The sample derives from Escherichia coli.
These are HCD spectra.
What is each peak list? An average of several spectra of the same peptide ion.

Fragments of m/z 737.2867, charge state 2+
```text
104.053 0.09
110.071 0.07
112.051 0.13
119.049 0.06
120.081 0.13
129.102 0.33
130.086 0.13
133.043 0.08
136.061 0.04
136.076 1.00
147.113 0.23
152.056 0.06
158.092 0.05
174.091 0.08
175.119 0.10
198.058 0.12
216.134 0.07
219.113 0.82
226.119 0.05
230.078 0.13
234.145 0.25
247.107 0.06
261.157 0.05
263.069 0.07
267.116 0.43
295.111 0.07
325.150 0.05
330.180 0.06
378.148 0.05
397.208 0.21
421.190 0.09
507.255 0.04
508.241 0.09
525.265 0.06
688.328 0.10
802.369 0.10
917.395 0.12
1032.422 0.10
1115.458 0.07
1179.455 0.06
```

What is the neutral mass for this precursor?
1472.559 Da, calculated as (m/z − 1.00728) × 2.

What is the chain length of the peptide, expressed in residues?
11 residues in total.

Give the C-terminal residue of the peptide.
Residue: lysine (K).

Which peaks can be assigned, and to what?
- y1, 147.113
- y2, 234.145
- y3, 397.208
- y4, 525.265
- y5, 688.328
- y6, 802.369
- y7, 917.395
- y8, 1032.422
- y9, 1179.455
- b2, 295.111
- y1-H2O, 129.102
- y1-NH3, 130.086
- y2-H2O, 216.134
- y4-H2O, 507.255
- y4-NH3, 508.241
- y9-CH4SO, 1115.458
- b3-CH4SO, 378.148
- a2, 267.116
- int N[Deamidated]N, 230.078
- int M[Oxidation]D, 263.069
- imm M, 104.053
- imm Y, 136.076

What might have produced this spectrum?
YMM[Oxidation]DN[Deamidated]NYQYSK
Confidence in the match: 0.90
Competing matches: YMM[Oxidation]DNN[Deamidated]YQYSK, 0.05
The fragments leave the site open.

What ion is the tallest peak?
Identity of m/z 136.076: imm Y - the immonium ion of tyrosine.

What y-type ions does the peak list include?
y1, y2, y3, y4, y5, y6, y7, y8 and y9.

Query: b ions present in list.
b2.

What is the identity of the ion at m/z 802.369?
The annotation at m/z 802.369 is y6, which stands for the last 6 residues (NYQYSK), charge 1+.